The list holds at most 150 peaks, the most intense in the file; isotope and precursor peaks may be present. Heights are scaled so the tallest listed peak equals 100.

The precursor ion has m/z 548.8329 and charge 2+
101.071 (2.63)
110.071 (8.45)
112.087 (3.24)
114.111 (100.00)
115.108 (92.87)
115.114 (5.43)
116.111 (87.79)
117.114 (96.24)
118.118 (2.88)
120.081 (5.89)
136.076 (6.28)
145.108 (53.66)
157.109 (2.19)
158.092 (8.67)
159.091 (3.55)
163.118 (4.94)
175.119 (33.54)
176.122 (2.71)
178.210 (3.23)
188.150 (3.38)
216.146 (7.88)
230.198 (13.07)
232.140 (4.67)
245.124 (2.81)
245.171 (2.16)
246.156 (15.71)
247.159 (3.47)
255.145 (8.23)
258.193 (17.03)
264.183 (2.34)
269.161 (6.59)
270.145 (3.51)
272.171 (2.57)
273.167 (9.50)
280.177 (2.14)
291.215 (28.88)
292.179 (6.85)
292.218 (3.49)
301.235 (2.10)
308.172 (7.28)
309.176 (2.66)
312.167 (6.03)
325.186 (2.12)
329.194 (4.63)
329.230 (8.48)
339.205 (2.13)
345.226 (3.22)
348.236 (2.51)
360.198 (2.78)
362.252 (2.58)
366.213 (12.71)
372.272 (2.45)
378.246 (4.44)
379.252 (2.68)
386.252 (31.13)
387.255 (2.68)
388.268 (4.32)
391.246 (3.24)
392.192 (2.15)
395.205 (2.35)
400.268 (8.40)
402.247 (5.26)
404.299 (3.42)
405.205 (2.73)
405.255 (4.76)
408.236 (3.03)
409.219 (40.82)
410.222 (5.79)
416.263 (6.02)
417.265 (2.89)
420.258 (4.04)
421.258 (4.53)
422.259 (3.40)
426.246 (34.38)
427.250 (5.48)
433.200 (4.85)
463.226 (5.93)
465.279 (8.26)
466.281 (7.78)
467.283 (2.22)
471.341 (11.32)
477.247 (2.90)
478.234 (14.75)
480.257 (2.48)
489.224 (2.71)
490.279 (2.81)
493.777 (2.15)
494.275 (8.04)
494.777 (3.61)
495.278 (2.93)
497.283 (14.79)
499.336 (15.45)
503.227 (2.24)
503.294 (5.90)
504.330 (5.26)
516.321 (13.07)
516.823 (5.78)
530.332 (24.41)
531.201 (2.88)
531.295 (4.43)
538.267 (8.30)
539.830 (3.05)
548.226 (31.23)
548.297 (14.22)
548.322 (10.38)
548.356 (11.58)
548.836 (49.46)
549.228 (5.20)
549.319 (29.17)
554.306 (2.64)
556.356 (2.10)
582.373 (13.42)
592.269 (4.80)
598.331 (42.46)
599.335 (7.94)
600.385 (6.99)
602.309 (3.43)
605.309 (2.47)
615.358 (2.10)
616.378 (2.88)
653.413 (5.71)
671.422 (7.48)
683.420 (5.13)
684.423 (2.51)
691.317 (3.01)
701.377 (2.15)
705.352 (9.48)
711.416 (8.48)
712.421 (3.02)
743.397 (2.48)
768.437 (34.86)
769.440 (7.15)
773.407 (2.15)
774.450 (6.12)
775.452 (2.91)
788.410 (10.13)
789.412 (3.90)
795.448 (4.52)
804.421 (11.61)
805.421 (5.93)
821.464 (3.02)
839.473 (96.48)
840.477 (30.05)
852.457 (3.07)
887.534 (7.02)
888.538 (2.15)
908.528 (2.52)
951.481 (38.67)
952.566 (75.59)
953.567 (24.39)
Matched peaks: 112.087 immonium R-NH3, 114.111 reporter, 115.108 reporter, 115.114 reporter, 116.111 reporter, 117.114 reporter, 118.118 reporter iso1, 145.108 whole tag, 157.109 y1-H2O, 158.092 y1-NH3, 175.119 y1, 176.122 y1 iso1, 230.198 a1, 232.140 y2, 258.193 b1, 270.145 int. TAP, 301.235 a2, 312.167 y3-NH3, 329.194 y3, 329.230 b2, 386.252 b3, 387.255 b3 iso1, 408.236 y4-H2O, 409.219 y4-NH3, 410.222 y4-NH3 iso1, 426.246 y4, 427.250 y4 iso1, 471.341 a4, 480.257 y5-NH3, 497.283 y5, 499.336 b4, 539.830 parent-H2O 2+, 548.836 parent 2+, 582.373 b5-H2O, 598.331 y6, 599.335 y6 iso1, 600.385 b5, 653.413 b6-H2O, 671.422 b6, 711.416 y7, 712.421 y7 iso1, 768.437 y8, 769.440 y8 iso1, 821.464 y9-H2O, 839.473 y9, 840.477 y9 iso1
Potential peptides:
* (itraq4)-IAGITAPPGR (prob. 99%)
Calculated monoisotopic mass: 1095.6522 Da | Precursor mass error: -0.9 ppm | Source protein: Succinate--CoA ligase [ADP/GDP-forming] subunit alpha, mitochondrial (Suclg1, Q9WUM5) | Location: 286-295 | Taxon: Mus musculus | Cleavage: one end was not made by the enzyme

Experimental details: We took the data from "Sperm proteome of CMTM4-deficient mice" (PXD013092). Derived from Mus musculus. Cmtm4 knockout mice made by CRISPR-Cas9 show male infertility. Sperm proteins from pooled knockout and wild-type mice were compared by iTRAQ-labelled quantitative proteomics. The sample: material: sperm; itraq mix: Cmtm4 knockout and wild type. Proteins were proteolysed with trypsin. Instrument | Q Exactive.